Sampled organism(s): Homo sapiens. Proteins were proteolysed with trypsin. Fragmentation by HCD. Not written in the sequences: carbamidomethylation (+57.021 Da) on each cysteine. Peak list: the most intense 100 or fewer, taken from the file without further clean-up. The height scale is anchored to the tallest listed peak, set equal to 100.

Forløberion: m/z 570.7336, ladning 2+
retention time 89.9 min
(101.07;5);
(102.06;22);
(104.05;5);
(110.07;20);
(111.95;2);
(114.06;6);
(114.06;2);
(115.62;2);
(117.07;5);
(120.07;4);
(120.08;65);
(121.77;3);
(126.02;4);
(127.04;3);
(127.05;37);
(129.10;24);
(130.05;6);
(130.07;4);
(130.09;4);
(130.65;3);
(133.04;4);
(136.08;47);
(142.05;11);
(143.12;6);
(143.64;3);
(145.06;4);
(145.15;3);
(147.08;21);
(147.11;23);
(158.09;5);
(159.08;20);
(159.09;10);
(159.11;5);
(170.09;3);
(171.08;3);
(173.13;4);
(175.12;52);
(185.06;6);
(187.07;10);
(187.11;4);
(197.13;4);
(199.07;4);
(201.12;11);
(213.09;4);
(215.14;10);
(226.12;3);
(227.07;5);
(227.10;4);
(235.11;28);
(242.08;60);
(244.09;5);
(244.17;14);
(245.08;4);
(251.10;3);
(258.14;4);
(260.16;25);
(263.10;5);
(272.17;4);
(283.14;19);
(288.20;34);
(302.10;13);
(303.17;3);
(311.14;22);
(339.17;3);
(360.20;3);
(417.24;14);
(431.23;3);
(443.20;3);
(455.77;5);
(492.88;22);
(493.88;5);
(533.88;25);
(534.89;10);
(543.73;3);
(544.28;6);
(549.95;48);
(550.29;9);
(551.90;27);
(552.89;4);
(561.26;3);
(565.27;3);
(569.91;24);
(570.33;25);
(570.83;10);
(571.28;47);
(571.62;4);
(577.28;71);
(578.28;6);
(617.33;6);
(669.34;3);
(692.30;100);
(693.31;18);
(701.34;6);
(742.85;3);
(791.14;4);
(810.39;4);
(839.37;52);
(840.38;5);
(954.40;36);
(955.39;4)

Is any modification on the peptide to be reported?
Yes. On the peptide: acetylation on the N-terminus.

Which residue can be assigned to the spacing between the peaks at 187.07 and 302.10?
The difference is 115.03, which corresponds to aspartate (D), residue mass 115.03.

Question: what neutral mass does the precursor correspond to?
Applying (m/z − 1.00728) × 2 yields 1139.453 Da.

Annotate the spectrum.
175.12 y1 +R
288.20 y2 +L
417.24 y3 +E
577.28 y4 +C
692.30 y5 +D
839.37 y6 +F
954.40 y7 +D
187.07 b2 +(+42.01)-GS
302.10 b3 +D
158.09 y1-NH3
159.08 a2
102.06 immonium E
120.08 immonium F
133.04 immonium C(cam)
578.28 y4 isotope
693.31 y5 isotope
840.38 y6 isotope

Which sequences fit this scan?
(+42.01)-GSDFDCELR
Est. probability: 0.99

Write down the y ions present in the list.
y1, y2, y3, y4, y5, y6 and y7.

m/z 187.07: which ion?
m/z 187.07: b2, the first 2 residues (GS), charge 1+.

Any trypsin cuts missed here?
There are none.